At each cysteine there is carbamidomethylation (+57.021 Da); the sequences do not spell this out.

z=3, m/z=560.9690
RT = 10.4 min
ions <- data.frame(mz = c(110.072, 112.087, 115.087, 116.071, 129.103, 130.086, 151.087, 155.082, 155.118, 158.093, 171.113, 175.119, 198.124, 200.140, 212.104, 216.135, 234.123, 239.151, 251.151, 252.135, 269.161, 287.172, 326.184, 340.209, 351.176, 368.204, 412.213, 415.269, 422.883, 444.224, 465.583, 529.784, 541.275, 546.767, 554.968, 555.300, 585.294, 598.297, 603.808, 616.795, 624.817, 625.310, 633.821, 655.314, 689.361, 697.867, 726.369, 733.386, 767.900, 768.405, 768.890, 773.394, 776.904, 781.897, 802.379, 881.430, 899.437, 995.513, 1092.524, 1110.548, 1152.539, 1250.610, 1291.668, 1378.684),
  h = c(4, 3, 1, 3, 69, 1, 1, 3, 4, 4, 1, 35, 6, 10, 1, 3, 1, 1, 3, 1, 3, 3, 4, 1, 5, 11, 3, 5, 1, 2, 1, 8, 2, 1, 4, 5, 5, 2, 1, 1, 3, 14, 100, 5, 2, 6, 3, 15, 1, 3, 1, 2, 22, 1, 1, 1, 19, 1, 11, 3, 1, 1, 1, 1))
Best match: KSAKPGGRPFGGPPGDR - high
Chemical formula: C73H117N25O21
Share of listed intensity explained: 67%
Cleavages seen: 12 of 16
Precursor neutral mass: 1679.885 Da
Order taken from the database: G6-R8, P14-D16
Peak labels:
m/z 175.119: y1
m/z 444.224: y4
m/z 541.275: y5
m/z 598.297: y6
m/z 655.314: y7
m/z 802.379: y8
m/z 899.437: y9
m/z 585.294: y12++
m/z 633.821: y13++
m/z 697.867: y14++
m/z 465.583: y14+++
m/z 733.386: y15++
m/z 776.904: y16++
m/z 216.135: b2
m/z 287.172: b3
m/z 415.269: b4
m/z 158.093: y1-NH3
m/z 881.430: y9-H2O
m/z 624.817: y13-H2O++
m/z 625.310: y13-NH3++
m/z 689.361: y14-NH3++
m/z 767.900: y16-H2O++
m/z 198.124: b2-H2O
m/z 269.161: b3-H2O
m/z 554.968: prec-H2O+++
m/z 555.300: prec-NH3+++
m/z 155.082: internal-PG
m/z 200.140: internal-AK
m/z 212.104: internal-PGG
m/z 252.135: internal-GPP
m/z 368.204: internal-PGGR
m/z 112.087: immonium R-NH3

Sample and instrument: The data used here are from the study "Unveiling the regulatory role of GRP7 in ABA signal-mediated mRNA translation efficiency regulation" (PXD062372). The analysed material came from Arabidopsis thaliana. Anti-FLAG immunoprecipitation from three-day-old seedlings; elution in SDS buffer, Coomassie gel, in-gel DTT reduction, iodoacetamide alkylation, trypsin digestion, acetonitrile peptide extraction; nanoLC-MS/MS on Q Exactive. Sample details: material: seedlings, 3 days old; strain: Col-0; genotype: pACTIN2::FLAG-eL18y transgenic; extract: anti-FLAG immunoprecipitate; method: in-gel digest, nanoLC-MS/MS Q Exactive. The proteins had been digested by trypsin. Fragmentation type: HCD.